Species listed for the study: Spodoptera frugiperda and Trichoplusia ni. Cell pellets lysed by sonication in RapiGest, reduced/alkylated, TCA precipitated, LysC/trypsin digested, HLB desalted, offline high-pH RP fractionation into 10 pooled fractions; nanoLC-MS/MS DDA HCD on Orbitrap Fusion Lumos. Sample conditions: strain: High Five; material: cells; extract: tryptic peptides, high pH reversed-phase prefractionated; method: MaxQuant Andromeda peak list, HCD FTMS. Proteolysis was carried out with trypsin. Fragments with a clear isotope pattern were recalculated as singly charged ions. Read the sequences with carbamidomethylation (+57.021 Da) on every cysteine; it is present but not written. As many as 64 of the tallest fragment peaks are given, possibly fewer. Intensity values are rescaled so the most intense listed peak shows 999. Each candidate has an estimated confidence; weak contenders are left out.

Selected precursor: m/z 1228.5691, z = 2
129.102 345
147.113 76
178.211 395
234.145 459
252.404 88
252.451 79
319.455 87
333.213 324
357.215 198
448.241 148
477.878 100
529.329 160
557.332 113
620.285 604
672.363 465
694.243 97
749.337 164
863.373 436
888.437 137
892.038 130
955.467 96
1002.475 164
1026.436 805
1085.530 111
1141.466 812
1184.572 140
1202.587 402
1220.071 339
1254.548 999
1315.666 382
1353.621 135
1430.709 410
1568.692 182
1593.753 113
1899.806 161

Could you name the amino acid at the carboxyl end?
Lysine, symbol K.

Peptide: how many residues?
22 residues long.

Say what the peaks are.
147.11 -> y(1) +K, 234.15 -> y(2) +S, 333.21 -> y(3) +V, 448.24 -> y(4) +D, 620.29 -> y(6) +GD, 749.34 -> y(7) +E, 863.37 -> y(8) +N, 1026.44 -> y(9) +Y, 1141.47 -> y(10) +D, 1254.55 -> y(11) +L, 1353.62 -> y(12) +V, 1568.69 -> y(14) +NT, 1899.81 -> y(17) +DSE, 357.22 -> b(3) +KLD, 557.33 -> b(5) +SI, 672.36 -> b(6) +D, 888.44 -> b(8) +SE, 1002.48 -> b(9) +N, 1202.59 -> b(11) +TV, 1315.67 -> b(12) +L, 1430.71 -> b(13) +D, 1593.75 -> b(14) +Y, 129.10 -> y(1)-H2O, 1085.53 -> b(10)-H2O, 1184.57 -> b(11)-H2O, 1220.07 -> prec-NH3^2

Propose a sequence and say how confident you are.
1. KLDSIDSENTVLDYNEGDDVSK | 99%

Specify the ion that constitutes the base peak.
At m/z 1254.548: y(11), corresponding to the last 11 residues (LDYNEGDDVSK), charge 1+.

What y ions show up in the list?
y1, y2, y3, y4, y6, y7, y8, y9, y10, y11, y12, y14 and y17.

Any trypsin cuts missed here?
Uncut after K1; total 1.